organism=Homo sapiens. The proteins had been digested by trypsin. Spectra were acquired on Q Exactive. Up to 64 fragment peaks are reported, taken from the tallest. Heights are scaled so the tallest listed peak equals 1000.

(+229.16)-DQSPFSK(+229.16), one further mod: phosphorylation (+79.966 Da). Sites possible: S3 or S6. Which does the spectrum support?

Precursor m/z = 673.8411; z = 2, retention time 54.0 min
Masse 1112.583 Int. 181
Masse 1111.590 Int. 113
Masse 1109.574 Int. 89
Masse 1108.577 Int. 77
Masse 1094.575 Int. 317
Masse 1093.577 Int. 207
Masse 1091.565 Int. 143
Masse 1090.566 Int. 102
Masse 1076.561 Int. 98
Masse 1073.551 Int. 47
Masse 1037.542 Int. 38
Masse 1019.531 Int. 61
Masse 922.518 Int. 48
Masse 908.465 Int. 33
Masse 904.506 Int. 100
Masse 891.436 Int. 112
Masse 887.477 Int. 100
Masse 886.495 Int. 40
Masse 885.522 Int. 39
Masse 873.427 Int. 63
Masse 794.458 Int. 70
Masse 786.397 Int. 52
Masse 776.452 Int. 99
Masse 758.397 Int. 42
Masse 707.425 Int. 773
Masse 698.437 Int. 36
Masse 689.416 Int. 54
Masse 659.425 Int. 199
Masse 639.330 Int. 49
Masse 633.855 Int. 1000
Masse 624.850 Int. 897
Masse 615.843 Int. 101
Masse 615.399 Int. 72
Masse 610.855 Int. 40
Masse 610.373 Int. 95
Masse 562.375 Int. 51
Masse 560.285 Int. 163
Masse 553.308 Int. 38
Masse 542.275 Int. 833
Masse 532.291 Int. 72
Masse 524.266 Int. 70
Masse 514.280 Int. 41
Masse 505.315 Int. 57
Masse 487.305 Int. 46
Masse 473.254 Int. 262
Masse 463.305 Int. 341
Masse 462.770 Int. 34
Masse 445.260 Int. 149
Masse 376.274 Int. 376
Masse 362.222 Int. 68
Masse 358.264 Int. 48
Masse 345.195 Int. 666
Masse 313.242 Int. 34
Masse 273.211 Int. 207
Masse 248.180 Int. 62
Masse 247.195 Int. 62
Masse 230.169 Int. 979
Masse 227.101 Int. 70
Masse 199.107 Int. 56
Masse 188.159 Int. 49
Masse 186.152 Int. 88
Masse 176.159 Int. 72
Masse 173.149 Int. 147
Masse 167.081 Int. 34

The modification is on S3: (+229.16)-DQS(+79.97)PFSK(+229.16). The signal assigned to y2 at 463.305, y3 at 610.373 and y4 at 707.425 is compatible with S3 and not with S6.

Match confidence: 0.99
What each peak is: 230.169 = cleaved tag | 345.195 = b1 | 358.264 = y1-H2O | 376.274 = y1 | 445.260 = a2 | 463.305 = y2 | 473.254 = b2 | 542.275 = b3-H3PO4 | 610.373 = y3 | 624.850 = precursor-H3PO4++ | 639.330 = b4-H3PO4 | 689.416 = y4-H2O | 707.425 = y4 | 776.452 = y5-H3PO4 | 786.397 = b5-H3PO4 | 873.427 = b6-H3PO4 | 904.506 = y6-H3PO4